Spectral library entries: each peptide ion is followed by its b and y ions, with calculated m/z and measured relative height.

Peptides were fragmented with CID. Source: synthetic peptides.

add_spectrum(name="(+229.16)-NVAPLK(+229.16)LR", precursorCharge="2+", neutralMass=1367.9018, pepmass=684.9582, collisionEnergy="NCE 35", peak_list={
    288.203: (3, "y2"),
    344.213: (69, "b1"),
    428.303: (9, "y5^2"),
    443.282: (72, "b2"),
    463.821: (10, "y6^2"),
    513.355: (13, "y7^2"),
    514.319: (70, "b3"),
    541.360: (25, "b6^2"),
    597.902: (40, "b7^2"),
    611.371: (60, "b4"),
    645.461: (15, "y3"),
    724.456: (6, "b5"),
    758.545: (4, "y4"),
    855.598: (100, "y5"),
    926.635: (96, "y6"),
    1025.703: (37, "y7"),
    1081.713: (12, "b6"),
    1194.797: (26, "b7")
})

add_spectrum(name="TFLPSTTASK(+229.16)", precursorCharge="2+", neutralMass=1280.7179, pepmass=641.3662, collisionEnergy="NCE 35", peak_list={
    249.123: (10, "b2"),
    362.207: (8, "b3"),
    376.276: (7, "y1"),
    459.260: (1, "b4"),
    460.766: (100, "y7^2"),
    463.308: (19, "y2"),
    517.308: (38, "y8^2"),
    534.345: (11, "y3"),
    546.292: (1, "b5"),
    635.393: (6, "y4"),
    736.440: (5, "y5"),
    748.388: (3, "b7"),
    819.425: (5, "b8"),
    823.472: (2, "y6"),
    906.457: (3, "b9"),
    920.525: (36, "y7"),
    1033.609: (2, "y8")
})

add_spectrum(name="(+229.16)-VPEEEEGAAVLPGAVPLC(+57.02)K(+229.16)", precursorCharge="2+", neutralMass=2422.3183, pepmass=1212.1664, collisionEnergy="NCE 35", peak_list={
    376.276: (2, "y1"),
    536.306: (5, "y2"),
    555.334: (3, "b3"),
    649.390: (1, "y3"),
    684.377: (4, "b4"),
    746.443: (64, "y4"),
    813.419: (8, "b5"),
    845.512: (7, "y5"),
    916.549: (3, "y6"),
    942.462: (8, "b6"),
    973.570: (6, "y7"),
    999.483: (4, "b7"),
    1048.051: (2, "y18^2"),
    1070.520: (100, "b8"),
    1141.557: (21, "b9"),
    1183.707: (25, "y9"),
    1240.626: (35, "b10"),
    1282.775: (8, "y10"),
    1353.812: (63, "y11"),
    1424.850: (2, "y12"),
    1481.871: (5, "y13"),
    1507.784: (1, "b13"),
    1578.821: (5, "b14"),
    1610.914: (2, "y14"),
    1677.890: (16, "b15"),
    1739.956: (2, "y15")
})

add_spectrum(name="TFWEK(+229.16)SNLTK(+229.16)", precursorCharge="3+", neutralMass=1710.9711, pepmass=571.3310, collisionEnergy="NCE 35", peak_list={
    249.123: (4, "b2"),
    376.276: (41, "y1"),
    396.245: (3, "y5^2"),
    435.203: (6, "b3"),
    461.255: (21, "b5^2"),
    477.323: (100, "y2"),
    504.771: (13, "b6^2"),
    561.793: (63, "b7^2"),
    564.245: (4, "b4"),
    590.407: (35, "y3"),
    618.335: (56, "b8^2"),
    639.395: (20, "y7^2"),
    668.859: (27, "b9^2"),
    704.450: (7, "y4"),
    732.435: (22, "y8^2"),
    791.482: (11, "y5"),
    921.503: (2, "b5"),
    1008.535: (1, "b6")
})

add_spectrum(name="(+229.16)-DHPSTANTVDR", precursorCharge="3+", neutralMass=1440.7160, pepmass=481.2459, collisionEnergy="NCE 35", peak_list={
    175.119: (25, "y1"),
    241.632: (18, "b2^2"),
    290.146: (25, "y2"),
    333.674: (32, "b4^2"),
    345.197: (100, "b1"),
    384.198: (27, "b5^2"),
    388.698: (8, "y7^2"),
    389.214: (30, "y3"),
    419.716: (30, "b6^2"),
    432.215: (8, "y8^2"),
    476.738: (8, "b7^2"),
    480.741: (8, "y9^2"),
    482.256: (18, "b2"),
    490.262: (35, "y4"),
    527.262: (15, "b8^2"),
    579.309: (2, "b3"),
    604.305: (92, "y5"),
    634.309: (58, "b10^2"),
    675.342: (48, "y6"),
    776.390: (67, "y7"),
    863.422: (35, "y8"),
    960.474: (8, "y9")
})

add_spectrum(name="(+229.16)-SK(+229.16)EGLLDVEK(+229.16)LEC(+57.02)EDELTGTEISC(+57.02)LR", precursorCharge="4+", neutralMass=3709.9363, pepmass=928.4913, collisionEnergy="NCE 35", peak_list={
    402.255: (6, "b3^2"),
    430.766: (5, "b4^2"),
    439.724: (2, "y7^2"),
    448.234: (2, "y3"),
    468.234: (2, "y8^2"),
    487.308: (11, "b5^2"),
    518.758: (3, "y9^2"),
    535.266: (12, "y4"),
    543.850: (9, "b6^2"),
    575.300: (1, "y10^2"),
    596.368: (11, "b10^3"),
    601.363: (50, "b7^2"),
    634.062: (10, "b11^3"),
    639.822: (1, "y11^2"),
    648.350: (23, "y5"),
    650.897: (8, "b8^2"),
    674.460: (3, "b2"),
    677.076: (26, "b12^3"),
    697.335: (4, "y12^2"),
    715.419: (10, "b9^2"),
    730.420: (13, "b13^3"),
    761.378: (2, "y17^3"),
    761.856: (3, "y13^2"),
    773.434: (13, "b14^3"),
    777.392: (11, "y6"),
    803.503: (3, "b3"),
    804.393: (2, "y18^3"),
    811.776: (81, "b15^3"),
    837.415: (6, "y19^3"),
    841.872: (4, "y14^2"),
    854.791: (95, "b16^3"),
    860.524: (8, "b4"),
    875.758: (5, "y20^3"),
    878.440: (28, "y7"),
    892.485: (100, "b17^3"),
    894.048: (14, "b10^2"),
    906.393: (10, "y15^2"),
    913.452: (34, "y21^3"),
    935.461: (22, "y8"),
    945.175: (8, "b19^3"),
    950.590: (10, "b11^2"),
    962.935: (4, "y16^2"),
    970.154: (2, "y23^3"),
    973.608: (5, "b5"),
    978.858: (6, "b20^3"),
    1013.168: (5, "y24^3"),
    1015.111: (17, "b12^2"),
    1021.872: (28, "b21^3"),
    1036.509: (43, "y9"),
    1059.567: (16, "b22^3"),
    1086.692: (6, "b6"),
    1088.577: (12, "b23^3"),
    1095.126: (6, "b13^2"),
    1132.254: (8, "y25^3"),
    1141.564: (13, "y17^2"),
    1149.593: (19, "y10"),
    1159.648: (12, "b14^2"),
    1179.615: (18, "b25^3"),
    1201.719: (6, "b7"),
    1206.085: (6, "y18^2"),
    1217.161: (9, "b15^2"),
    1255.619: (27, "y19^2"),
    1278.636: (16, "y11"),
    1281.682: (21, "b16^2"),
    1300.788: (2, "b8"),
    1313.133: (14, "y20^2"),
    1338.224: (12, "b17^2"),
    1369.675: (4, "y21^2"),
    1388.748: (1, "b18^2"),
    1393.663: (5, "y12"),
    1417.259: (3, "b19^2"),
    1426.217: (2, "y22^2"),
    1429.830: (2, "b9"),
    1454.728: (7, "y23^2"),
    1519.249: (2, "y24^2"),
    1522.705: (3, "y13"),
    1682.736: (3, "y14"),
    1697.878: (2, "y25^2"),
    1811.779: (2, "y15")
})

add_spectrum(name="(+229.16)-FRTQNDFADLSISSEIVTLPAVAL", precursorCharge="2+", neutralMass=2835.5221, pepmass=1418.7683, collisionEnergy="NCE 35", peak_list={
    470.297: (12, "y5"),
    583.381: (2, "y6"),
    783.497: (2, "y8"),
    819.428: (3, "b12^2"),
    862.944: (3, "b13^2"),
    876.489: (5, "b5"),
    896.582: (2, "y9"),
    970.981: (35, "b15^2"),
    991.516: (34, "b6"),
    1025.624: (8, "y10"),
    1027.523: (38, "b16^2"),
    1077.057: (46, "b17^2"),
    1112.656: (3, "y11"),
    1127.581: (57, "b18^2"),
    1138.584: (5, "b7"),
    1184.123: (85, "b19^2"),
    1199.688: (2, "y12"),
    1209.621: (9, "b8"),
    1230.653: (3, "y23^2"),
    1232.650: (8, "b20^2"),
    1268.168: (40, "b21^2"),
    1312.772: (3, "y13"),
    1317.703: (100, "b22^2"),
    1324.648: (66, "b9"),
    1353.221: (49, "b23^2"),
    1399.804: (3, "y14"),
    1437.732: (15, "b10"),
    1512.888: (5, "y15"),
    1524.764: (8, "b11"),
    1637.849: (20, "b12"),
    1698.952: (3, "y17"),
    1724.880: (5, "b13"),
    1811.913: (5, "b14"),
    1846.021: (2, "y18"),
    1940.955: (14, "b15")
})

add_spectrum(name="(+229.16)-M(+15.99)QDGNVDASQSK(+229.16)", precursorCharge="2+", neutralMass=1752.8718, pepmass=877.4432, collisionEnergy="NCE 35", peak_list={
    620.291: (33, "b3"),
    678.398: (11, "y4"),
    749.435: (100, "y5"),
    864.462: (11, "y6"),
    1005.451: (44, "b7"),
    1134.595: (89, "y9")
})

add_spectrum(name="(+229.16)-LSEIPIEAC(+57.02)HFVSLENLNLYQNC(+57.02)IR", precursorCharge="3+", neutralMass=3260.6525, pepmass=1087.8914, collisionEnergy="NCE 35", peak_list={
    343.254: (5, "b1"),
    430.286: (5, "b2"),
    448.234: (4, "y3"),
    540.766: (2, "y8^2"),
    559.329: (27, "b3"),
    562.277: (14, "y4"),
    654.330: (2, "y10^2"),
    672.413: (53, "b4"),
    690.335: (84, "y5"),
    763.897: (47, "b11^2"),
    769.466: (3, "b5"),
    775.393: (1, "y12^2"),
    813.432: (100, "b12^2"),
    818.909: (1, "y13^2"),
    853.398: (41, "y6"),
    856.948: (20, "b13^2"),
    868.443: (2, "y14^2"),
    882.550: (12, "b6"),
    913.490: (6, "b14^2"),
    941.978: (1, "y15^2"),
    966.483: (18, "y7"),
    978.011: (51, "b15^2"),
    1010.507: (13, "y16^2"),
    1011.592: (27, "b7"),
    1035.032: (23, "b16^2"),
    1080.526: (15, "y8"),
    1126.041: (11, "y18^2"),
    1148.596: (30, "b18^2"),
    1190.562: (2, "y19^2"),
    1193.609: (15, "y9"),
    1205.138: (47, "b19^2"),
    1242.660: (27, "b9"),
    1247.104: (1, "y20^2"),
    1286.670: (23, "b20^2"),
    1295.631: (16, "y21^2"),
    1307.652: (28, "y10"),
    1350.699: (22, "b21^2"),
    1379.719: (10, "b10"),
    1407.720: (7, "b22^2"),
    1436.695: (29, "y11"),
    1460.210: (11, "y24^2"),
    1487.736: (5, "b23^2"),
    1526.787: (1, "b11"),
    1544.278: (13, "b24^2"),
    1549.779: (13, "y12"),
    1625.856: (6, "b12"),
    1636.811: (37, "y13"),
    1712.888: (1, "b13"),
    1735.880: (16, "y14"),
    1882.948: (6, "y15"),
    1955.015: (1, "b15")
})

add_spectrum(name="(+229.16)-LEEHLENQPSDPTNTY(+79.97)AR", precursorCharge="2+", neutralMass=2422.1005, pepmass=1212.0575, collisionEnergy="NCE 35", peak_list={
    472.297: (4, "b2"),
    590.233: (2, "y4"),
    601.339: (7, "b3"),
    704.276: (3, "y5"),
    738.398: (8, "b4"),
    786.820: (3, "y13^2"),
    805.324: (11, "y6"),
    851.482: (9, "b5"),
    902.377: (100, "y7"),
    980.525: (13, "b6"),
    1017.404: (3, "y8"),
    1040.934: (1, "y17^2"),
    1094.568: (12, "b7"),
    1104.436: (8, "y9"),
    1125.002: (2, "b17^2"),
    1201.489: (6, "y10"),
    1222.627: (19, "b8"),
    1319.679: (1, "b9"),
    1406.711: (2, "b10"),
    1443.590: (4, "y12"),
    1521.738: (82, "b11"),
    1572.633: (1, "y13"),
    1685.717: (2, "y14"),
    1719.839: (1, "b13"),
    1822.776: (2, "y15"),
    1934.929: (1, "b15"),
    1951.818: (1, "y16")
})